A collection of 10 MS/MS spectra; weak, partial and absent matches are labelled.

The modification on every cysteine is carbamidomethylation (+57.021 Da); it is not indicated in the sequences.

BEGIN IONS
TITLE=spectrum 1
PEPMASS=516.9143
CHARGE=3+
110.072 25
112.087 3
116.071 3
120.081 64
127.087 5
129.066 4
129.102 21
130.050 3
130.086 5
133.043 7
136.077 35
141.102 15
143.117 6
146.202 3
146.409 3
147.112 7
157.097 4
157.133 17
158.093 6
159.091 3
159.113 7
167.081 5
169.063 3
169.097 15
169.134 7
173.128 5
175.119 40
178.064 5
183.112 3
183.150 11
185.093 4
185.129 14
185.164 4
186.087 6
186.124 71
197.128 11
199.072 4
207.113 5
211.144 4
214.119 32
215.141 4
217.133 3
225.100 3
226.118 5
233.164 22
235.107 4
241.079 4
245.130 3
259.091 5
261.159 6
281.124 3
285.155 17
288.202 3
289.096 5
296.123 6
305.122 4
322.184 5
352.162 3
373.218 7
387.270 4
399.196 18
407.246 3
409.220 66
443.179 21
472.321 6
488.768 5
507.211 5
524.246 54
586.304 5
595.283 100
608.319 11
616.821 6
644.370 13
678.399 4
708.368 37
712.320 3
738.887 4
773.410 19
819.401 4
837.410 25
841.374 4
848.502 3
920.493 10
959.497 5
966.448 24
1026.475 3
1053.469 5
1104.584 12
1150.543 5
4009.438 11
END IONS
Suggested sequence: NVANPSEELADSFR (confidence 99%)
Marked peaks:
- 175.119: y1 +R
- 322.184: y2 +F
- 409.220: y3 +S
- 524.246: y4 +D
- 595.283: y5 +A
- 708.368: y6 +L
- 837.410: y7 +E
- 966.448: y8 +E
- 1053.469: y9 +S
- 1150.543: y10 +P
- 214.119: b2 +NV
- 285.155: b3 +A
- 399.196: b4 +N
- 712.320: b7 +PSE
- 841.374: b8 +E
- 158.093: y1-NH3
- 507.211: y4-NH3
- 819.401: y7-H2O
- 186.124: a2
- 157.097: int. PS-CO
- 157.133: int. LA-CO
- 167.081: int. PS-H2O
- 185.093: int. PS
- 185.129: int. LA
- 186.087: int. AN
- 207.113: int. SF-CO
- 235.107: int. SF
- 259.091: int. EE
- 443.179: int. PSEE
- 112.087: R-NH3 immonium
- 120.081: F immonium

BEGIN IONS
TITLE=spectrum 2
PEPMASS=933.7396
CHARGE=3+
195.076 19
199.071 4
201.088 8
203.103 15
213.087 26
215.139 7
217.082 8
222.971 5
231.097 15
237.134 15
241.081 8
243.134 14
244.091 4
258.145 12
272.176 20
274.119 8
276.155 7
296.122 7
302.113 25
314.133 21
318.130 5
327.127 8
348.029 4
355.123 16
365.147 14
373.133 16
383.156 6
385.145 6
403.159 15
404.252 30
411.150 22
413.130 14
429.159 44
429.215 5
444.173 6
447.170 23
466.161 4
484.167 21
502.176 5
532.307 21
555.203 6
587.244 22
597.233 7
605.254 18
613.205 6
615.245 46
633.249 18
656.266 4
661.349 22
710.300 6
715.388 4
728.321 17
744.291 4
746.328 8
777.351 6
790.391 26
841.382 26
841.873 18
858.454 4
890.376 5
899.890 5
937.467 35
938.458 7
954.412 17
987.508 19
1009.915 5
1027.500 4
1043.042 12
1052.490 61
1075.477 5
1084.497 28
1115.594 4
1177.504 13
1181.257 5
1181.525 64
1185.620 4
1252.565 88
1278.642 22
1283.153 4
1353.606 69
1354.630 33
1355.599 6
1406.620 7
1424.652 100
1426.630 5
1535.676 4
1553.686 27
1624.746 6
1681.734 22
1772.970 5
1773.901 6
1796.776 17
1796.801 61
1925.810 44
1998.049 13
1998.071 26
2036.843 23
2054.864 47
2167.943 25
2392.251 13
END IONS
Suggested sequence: ETTDWLEENGAEATAEDFEEQKEK (confidence 99%)
Marked peaks:
- 276.155: y2 +EK
- 404.252: y3 +K
- 532.307: y4 +Q
- 661.349: y5 +E
- 790.391: y6 +E
- 937.467: y7 +F
- 1052.490: y8 +D
- 1181.525: y9 +E
- 1252.565: y10 +A
- 1353.606: y11 +T
- 1424.652: y12 +A
- 1553.686: y13 +E
- 777.351: y13++
- 1624.746: y14 +A
- 1681.734: y15 +G
- 841.382: y15++
- 231.097: b2 +ET
- 447.170: b4 +TD
- 633.249: b5 +W
- 746.328: b6 +L
- 258.145: y2-H2O
- 1406.620: y12-H2O
- 1535.676: y13-H2O
- 954.412: y17-NH3++
- 2036.843: y18-NH3
- 1075.477: y19-NH3++
- 213.087: b2-H2O
- 314.133: b3-H2O
- 429.159: b4-H2O
- 615.245: b5-H2O
- 728.321: b6-H2O
- 203.103: a2
- 605.254: a5
- 199.071: int. TD-H2O
- 201.088: int. AE
- 215.139: int. LE-CO
- 217.082: int. TD
- 243.134: int. LE
- 244.091: int. EN
- 274.119: int. DW-CO
- 302.113: int. DW
- 318.130: int. TTD
- 355.123: int. EEN-H2O
- 373.133: int. EEN
- 403.159: int. TDW
- 429.215: int. WLE

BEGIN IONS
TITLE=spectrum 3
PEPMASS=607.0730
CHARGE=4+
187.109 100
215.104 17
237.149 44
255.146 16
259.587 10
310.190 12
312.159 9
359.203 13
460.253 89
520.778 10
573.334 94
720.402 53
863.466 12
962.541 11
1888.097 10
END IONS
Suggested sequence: DVTDAEVSQAVHVLQLFLTSPR (confidence 90%)
Marked peaks:
- 359.203: y3 +SPR
- 460.253: y4 +T
- 573.334: y5 +L
- 720.402: y6 +F
- 962.541: y17++
- 215.104: b2 +DV
- 255.146: y2-NH3
- 187.109: a2

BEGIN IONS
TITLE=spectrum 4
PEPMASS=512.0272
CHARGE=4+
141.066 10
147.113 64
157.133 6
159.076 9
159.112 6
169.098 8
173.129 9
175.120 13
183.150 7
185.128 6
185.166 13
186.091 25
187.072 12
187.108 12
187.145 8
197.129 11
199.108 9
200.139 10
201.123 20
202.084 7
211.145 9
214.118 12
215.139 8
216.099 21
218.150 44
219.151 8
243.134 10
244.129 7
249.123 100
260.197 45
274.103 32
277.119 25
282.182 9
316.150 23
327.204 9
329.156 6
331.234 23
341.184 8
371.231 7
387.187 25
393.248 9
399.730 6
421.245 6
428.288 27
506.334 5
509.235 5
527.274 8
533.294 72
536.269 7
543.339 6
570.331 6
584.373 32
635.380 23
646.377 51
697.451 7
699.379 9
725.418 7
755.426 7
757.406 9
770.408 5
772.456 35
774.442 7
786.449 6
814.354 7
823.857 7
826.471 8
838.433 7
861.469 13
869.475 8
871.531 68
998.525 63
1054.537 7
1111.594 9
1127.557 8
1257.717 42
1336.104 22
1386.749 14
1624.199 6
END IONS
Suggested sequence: RGDKIEVADSISQISDLAK (confidence 99%)
Marked peaks:
- 147.113: y1 +K
- 218.150: y2 +A
- 331.234: y3 +L
- 533.294: y5 +SD
- 646.377: y6 +I
- 774.442: y7 +Q
- 861.469: y8 +S
- 329.156: b3 +RGD
- 570.331: b5 +KI
- 699.379: b6 +E
- 399.730: b7++ +V
- 200.139: y2-H2O
- 201.123: y2-NH3
- 757.406: y7-NH3
- 341.184: b6-H2O++
- 527.274: b10-H2O++
- 274.103: int. ADS
- 316.150: int. DSI
- 371.231: int. KIE
- 387.187: int. ADSI

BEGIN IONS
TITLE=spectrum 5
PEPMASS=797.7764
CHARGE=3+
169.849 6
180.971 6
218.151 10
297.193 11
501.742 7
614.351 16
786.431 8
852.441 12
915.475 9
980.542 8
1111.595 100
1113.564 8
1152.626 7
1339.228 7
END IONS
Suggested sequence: TAKPEPAKTEVKPVEATPVAEAK (confidence 90%)
Marked peaks:
- 218.151: y2 +AK
- 614.351: y6
- 786.431: y8 +AT
- 915.475: y9 +E
- 1111.595: y11 +PV
- 1152.626: b11
- 297.193: int. AKP

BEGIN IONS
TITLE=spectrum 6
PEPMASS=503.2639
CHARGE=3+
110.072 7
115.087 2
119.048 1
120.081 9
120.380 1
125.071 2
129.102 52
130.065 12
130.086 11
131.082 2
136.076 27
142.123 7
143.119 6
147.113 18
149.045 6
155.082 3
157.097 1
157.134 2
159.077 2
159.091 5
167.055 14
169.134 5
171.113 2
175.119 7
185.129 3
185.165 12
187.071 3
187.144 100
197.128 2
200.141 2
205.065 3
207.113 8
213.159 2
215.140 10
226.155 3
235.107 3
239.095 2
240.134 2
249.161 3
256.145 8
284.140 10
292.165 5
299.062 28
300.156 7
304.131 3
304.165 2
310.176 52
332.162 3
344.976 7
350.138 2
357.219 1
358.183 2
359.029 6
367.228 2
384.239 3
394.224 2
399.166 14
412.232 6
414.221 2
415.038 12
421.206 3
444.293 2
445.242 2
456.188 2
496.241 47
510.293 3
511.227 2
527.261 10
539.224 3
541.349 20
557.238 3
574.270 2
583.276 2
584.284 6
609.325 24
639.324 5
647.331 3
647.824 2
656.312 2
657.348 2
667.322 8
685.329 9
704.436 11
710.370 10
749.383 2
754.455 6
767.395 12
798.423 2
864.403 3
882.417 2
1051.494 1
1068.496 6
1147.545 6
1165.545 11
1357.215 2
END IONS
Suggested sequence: TIKPWDGTIGEYK (confidence 99%)
Marked peaks:
- 147.113: y1 +K
- 310.176: y2 +Y
- 496.241: y4 +GE
- 609.325: y5 +I
- 710.370: y6 +T
- 767.395: y7 +G
- 882.417: y8 +D
- 1068.496: y9 +W
- 1165.545: y10 +P
- 583.276: y10++
- 647.331: y11++ +K
- 215.140: b2 +TI
- 798.423: b7
- 129.102: y1-H2O
- 130.086: y1-NH3
- 292.165: y2-H2O
- 421.206: y3-H2O
- 749.383: y7-H2O
- 864.403: y8-H2O
- 1051.494: y9-NH3
- 1147.545: y10-H2O
- 574.270: y10-H2O++
- 197.128: b2-H2O
- 187.144: a2
- 131.082: int. GT-CO
- 143.119: int. IG-CO
- 159.077: int. GT
- 171.113: int. IG
- 187.071: int. GE
- 226.155: int. KP
- 256.145: int. PW-CO
- 284.140: int. PW
- 300.156: int. IGE
- 350.138: int. GEY
- 399.166: int. PWD
- 412.232: int. KPW
- 456.188: int. PWDG
- 527.261: int. KPWD
- 557.238: int. PWDGT
- 136.076: Y immonium
- 159.091: W immonium

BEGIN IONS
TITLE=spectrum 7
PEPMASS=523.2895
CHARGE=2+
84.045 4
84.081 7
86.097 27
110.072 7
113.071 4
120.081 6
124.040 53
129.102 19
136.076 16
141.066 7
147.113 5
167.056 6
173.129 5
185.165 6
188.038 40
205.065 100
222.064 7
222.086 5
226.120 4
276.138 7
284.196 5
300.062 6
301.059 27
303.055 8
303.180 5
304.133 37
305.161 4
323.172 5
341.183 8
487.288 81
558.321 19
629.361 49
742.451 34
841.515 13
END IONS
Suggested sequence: GM(ox)VIAAPGSVK (confidence 99%)
Marked peaks:
- 147.113: y1 +K
- 487.288: y5
- 558.321: y6 +A
- 629.361: y7 +A
- 742.451: y8 +I
- 841.515: y9 +V
- 205.065: b2 +GM(ox)
- 304.133: b3 +V
- 129.102: y1-H2O
- 141.066: b2-CH4SO
- 276.138: a3
- 226.120: int. APG
- 284.196: int. VIA
- 341.183: int. PGSV
- 84.081: K-NH3 immonium
- 86.097: L/I immonium

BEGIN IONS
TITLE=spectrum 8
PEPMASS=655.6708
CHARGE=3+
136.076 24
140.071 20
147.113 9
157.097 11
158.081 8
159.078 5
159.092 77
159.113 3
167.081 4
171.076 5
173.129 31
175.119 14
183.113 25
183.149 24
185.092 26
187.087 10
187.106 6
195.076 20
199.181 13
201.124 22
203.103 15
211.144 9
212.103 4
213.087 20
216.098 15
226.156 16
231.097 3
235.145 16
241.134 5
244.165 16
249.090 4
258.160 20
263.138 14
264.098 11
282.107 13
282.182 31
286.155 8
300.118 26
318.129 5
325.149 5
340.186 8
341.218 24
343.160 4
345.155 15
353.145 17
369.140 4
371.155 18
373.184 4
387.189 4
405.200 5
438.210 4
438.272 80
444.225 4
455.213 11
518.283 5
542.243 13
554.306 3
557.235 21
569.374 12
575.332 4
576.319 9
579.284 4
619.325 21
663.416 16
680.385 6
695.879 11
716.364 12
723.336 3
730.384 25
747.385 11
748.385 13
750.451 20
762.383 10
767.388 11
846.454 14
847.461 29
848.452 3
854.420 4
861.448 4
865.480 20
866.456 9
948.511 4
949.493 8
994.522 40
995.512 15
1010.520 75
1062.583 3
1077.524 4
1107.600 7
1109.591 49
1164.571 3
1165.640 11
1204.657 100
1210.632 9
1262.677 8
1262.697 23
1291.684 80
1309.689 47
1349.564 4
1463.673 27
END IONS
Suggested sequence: ETSAWVSPIEDSPKPPPK (confidence 99%)
Marked peaks:
- 147.113: y1 +K
- 244.165: y2 +P
- 341.218: y3 +P
- 438.272: y4 +P
- 663.416: y6 +PK
- 750.451: y7 +S
- 865.480: y8 +D
- 994.522: y9 +E
- 1107.600: y10 +I
- 554.306: y10++
- 1204.657: y11 +P
- 1291.684: y12 +S
- 695.879: y13++ +V
- 231.097: b2 +ET
- 318.129: b3 +S
- 226.156: y2-H2O
- 847.461: y8-H2O
- 848.452: y8-NH3
- 213.087: b2-H2O
- 300.118: b3-H2O
- 371.155: b4-H2O
- 557.235: b5-H2O
- 203.103: a2
- 340.186: int. PIE
- 345.155: int. SAW
- 373.184: int. WVS
- 444.225: int. SAWV
- 455.213: int. PIED
- 542.243: int. PIEDS
- 159.092: W immonium

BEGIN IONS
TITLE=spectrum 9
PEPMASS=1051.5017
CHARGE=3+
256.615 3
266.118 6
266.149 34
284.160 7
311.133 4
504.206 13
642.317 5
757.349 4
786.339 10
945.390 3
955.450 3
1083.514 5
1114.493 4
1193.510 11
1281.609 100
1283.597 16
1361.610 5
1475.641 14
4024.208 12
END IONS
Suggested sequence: NPAPGAYDPLSYNDPVSIPAGDIADNAYFK (confidence 60%)
Marked peaks:
- 642.317: y5
- 757.349: y6 +D
- 1281.609: y12
- 786.339: b8
- 1083.514: b11 +PLS
- 1475.641: b14 +YND
- 266.149: int. PAP
- 284.160: int. PVS
- 504.206: int. PGAYD

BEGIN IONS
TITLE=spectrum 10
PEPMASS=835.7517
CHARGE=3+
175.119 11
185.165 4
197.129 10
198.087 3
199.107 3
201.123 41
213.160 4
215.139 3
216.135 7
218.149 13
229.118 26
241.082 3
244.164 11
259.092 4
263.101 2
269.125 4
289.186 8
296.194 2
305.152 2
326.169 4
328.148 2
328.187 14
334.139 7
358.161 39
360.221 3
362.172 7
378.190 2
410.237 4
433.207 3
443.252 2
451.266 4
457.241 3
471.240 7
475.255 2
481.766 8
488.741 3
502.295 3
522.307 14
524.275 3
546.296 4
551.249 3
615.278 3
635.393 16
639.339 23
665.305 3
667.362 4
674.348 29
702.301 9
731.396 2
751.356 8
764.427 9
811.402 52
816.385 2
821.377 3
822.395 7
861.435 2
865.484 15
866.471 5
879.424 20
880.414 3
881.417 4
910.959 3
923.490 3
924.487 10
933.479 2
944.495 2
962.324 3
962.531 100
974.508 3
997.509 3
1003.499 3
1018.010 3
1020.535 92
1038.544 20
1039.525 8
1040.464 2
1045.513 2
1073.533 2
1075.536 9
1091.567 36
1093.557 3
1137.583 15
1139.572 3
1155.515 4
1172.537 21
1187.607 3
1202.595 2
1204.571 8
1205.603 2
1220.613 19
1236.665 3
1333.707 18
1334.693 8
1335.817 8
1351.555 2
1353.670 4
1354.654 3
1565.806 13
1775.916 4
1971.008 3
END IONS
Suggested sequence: DIEISKNEDGAPVVNLHGDAAAAAK (confidence 90%)
Marked peaks:
- 218.149: y2 +AK
- 289.186: y3 +A
- 360.221: y4 +A
- 216.135: y5++ +A
- 502.295: y6 +A
- 674.348: y8 +GD
- 811.402: y9 +H
- 924.487: y10 +L
- 1038.544: y11 +N
- 1137.583: y12 +V
- 1236.665: y13 +V
- 1333.707: y14 +P
- 667.362: y14++
- 731.396: y16++ +GA
- 974.508: y20++
- 1018.010: y21++ +S
- 229.118: b2 +DI
- 358.161: b3 +E
- 471.240: b4 +I
- 551.249: b10++
- 1172.537: b11 +A
- 1073.533: b21++
- 1020.535: y11-H2O
- 1155.515: b11-NH3
- 201.123: a2
- 197.129: int. PV
- 296.194: int. PVV
- 410.237: int. PVVN

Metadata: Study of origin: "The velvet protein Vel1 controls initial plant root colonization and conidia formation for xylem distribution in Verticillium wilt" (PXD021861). Sample from Verticillium dahliae JR2. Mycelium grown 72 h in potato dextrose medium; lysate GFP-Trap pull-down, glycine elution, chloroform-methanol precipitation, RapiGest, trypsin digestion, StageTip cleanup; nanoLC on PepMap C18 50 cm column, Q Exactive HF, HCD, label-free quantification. Enzyme: trypsin. Instrument for these spectra: Q Exactive HF. Charge deconvolution was applied to those fragments whose charge was readable.